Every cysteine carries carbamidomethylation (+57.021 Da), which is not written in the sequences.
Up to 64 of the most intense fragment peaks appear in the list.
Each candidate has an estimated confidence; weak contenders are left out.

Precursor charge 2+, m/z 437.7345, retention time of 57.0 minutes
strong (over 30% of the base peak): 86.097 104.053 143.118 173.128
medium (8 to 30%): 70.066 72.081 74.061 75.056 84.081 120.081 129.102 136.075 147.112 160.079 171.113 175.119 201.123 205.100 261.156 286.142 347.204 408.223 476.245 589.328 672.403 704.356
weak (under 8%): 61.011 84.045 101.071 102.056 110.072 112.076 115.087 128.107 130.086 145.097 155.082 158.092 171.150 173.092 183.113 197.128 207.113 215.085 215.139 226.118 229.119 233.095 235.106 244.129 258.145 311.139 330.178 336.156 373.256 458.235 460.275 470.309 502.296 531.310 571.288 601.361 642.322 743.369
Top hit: GIDIETAR, probability 0.99
Mods: none
Theoretical neutral mass: 873.4556 Da
Precursor mass error: -1.3 ppm
Measured neutral mass: 873.454 Da
Stretches of unproven order: G1-I2, T6-A7
Peak assignments: 74.061 [imm T] | 84.045 [imm E-H2O] | 86.097 [imm L/I] | 102.056 [imm E] | 143.118 [a2] | 158.092 [y1-NH3] | 171.113 [b2] | 175.119 [y1] | 258.145 [a3] | 286.142 [b3] | 330.178 [y3-NH3] | 347.204 [y3] | 458.235 [y4-H2O] | 476.245 [y4] | 589.328 [y5] | 704.356 [y6]
Likely also present: MTAYFNK (2+, m/z 437.71): 147.112 [y1] | 233.095 [b2] | 261.156 [y2] | 408.223 [y3] | 571.288 [y4] | 642.322 [y5] | 743.369 [y6]

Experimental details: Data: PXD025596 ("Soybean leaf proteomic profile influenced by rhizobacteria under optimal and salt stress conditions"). Biological source: Glycine max. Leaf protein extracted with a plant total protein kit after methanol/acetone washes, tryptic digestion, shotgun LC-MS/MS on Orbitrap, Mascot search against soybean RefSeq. Digest: trypsin. These spectra were measured on Q Exactive HF.